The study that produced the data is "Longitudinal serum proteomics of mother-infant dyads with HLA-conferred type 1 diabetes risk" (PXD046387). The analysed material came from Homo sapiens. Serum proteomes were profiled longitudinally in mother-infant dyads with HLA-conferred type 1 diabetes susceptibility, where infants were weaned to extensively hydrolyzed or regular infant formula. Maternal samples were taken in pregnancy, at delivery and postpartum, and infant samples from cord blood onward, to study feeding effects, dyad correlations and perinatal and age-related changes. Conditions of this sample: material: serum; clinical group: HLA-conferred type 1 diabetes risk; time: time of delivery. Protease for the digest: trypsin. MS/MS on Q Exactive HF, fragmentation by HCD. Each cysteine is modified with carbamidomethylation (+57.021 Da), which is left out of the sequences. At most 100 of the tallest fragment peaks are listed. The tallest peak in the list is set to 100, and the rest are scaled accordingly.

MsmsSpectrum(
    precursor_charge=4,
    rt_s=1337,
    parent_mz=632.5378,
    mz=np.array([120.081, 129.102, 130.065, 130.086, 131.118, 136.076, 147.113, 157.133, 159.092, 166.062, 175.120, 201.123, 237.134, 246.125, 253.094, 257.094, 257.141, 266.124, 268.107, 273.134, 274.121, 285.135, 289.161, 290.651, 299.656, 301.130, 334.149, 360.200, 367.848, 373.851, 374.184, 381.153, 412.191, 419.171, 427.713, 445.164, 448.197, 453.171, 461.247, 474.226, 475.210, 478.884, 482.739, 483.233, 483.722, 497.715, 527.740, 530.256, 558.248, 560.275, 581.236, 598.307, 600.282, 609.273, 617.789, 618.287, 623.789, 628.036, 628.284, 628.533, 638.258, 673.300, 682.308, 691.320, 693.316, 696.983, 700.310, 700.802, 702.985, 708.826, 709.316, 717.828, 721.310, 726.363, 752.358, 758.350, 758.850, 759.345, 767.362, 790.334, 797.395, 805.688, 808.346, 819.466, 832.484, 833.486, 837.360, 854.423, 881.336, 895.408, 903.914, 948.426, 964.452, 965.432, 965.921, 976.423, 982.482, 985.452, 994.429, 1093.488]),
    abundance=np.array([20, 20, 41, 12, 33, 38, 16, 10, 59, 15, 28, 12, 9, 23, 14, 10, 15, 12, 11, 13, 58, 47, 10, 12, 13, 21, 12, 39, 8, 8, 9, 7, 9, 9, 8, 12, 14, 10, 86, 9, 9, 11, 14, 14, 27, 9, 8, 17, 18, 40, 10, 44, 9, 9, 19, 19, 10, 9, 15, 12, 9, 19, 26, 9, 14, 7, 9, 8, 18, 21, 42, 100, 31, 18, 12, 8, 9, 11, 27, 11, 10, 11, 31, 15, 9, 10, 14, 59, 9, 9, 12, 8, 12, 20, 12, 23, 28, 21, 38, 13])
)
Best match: LCFHYSWVAEDHQGAQHTANR (confident, 99%)
Chemical formula: C110H155N35O33S
Calculated monoisotopic mass: 2526.1247 Da
Explained intensity: 77%
Protein match: Pregnancy zone protein (PZP, P20742)
Specificity: one end was not made by the enzyme
Residues the ladder does not order: L1-C2
Ion assignments: 175.12 -> y1; 289.16 -> y2; 360.20 -> y3; 461.25 -> y4; 598.31 -> y5; 299.66 -> y5^2+; 726.36 -> y6; 797.40 -> y7; 854.42 -> y8; 427.71 -> y8^2+; 982.48 -> y9; 560.28 -> y10^2+; 373.85 -> y10^3+; 617.79 -> y11^2+; 412.19 -> y11^3+; 682.31 -> y12^2+; 717.83 -> y13^2+; 478.88 -> y13^3+; 767.36 -> y14^2+; 903.91 -> y16^2+; 985.45 -> y17^2+; 702.99 -> y18^3+; 274.12 -> b2; 558.25 -> b4; 721.31 -> b5; 808.35 -> b6; 994.43 -> b7; 497.72 -> b7^2+; 1093.49 -> b8; 837.36 -> b13^2+; 965.43 -> b16^2+; 290.65 -> y5-H2O^2+; 482.74 -> y9-H2O^2+; 483.23 -> y9-NH3^2+; 609.27 -> y11-NH3^2+; 673.30 -> y12-H2O^2+; 708.83 -> y13-H2O^2+; 709.32 -> y13-NH3^2+; 758.35 -> y14-H2O^2+; 758.85 -> y14-NH3^2+; 895.41 -> y16-NH3^2+; 790.33 -> b6-H2O; 976.42 -> b7-H2O; 246.13 -> a2; 530.26 -> a4; 693.32 -> a5; 628.04 -> prec-H2O^4+; 628.28 -> prec-NH3^4+; 253.09 -> int(DH); 257.14 -> int(FH-CO); 266.12 -> int(HQ); 273.13 -> int(HY-CO); 285.14 -> int(FH); 301.13 -> int(HY); 381.15 -> int(DHQ); 445.16 -> int(CFH); 448.20 -> int(FHY); 453.17 -> int(AEDH); 120.08 -> imm. F; 136.08 -> imm. Y; 159.09 -> imm. W; 374.18 -> y10^3+ isotope; 618.29 -> y11^2+ isotope; 628.53 -> prec-NH3^4+ isotope; 759.35 -> y14-NH3^2+ isotope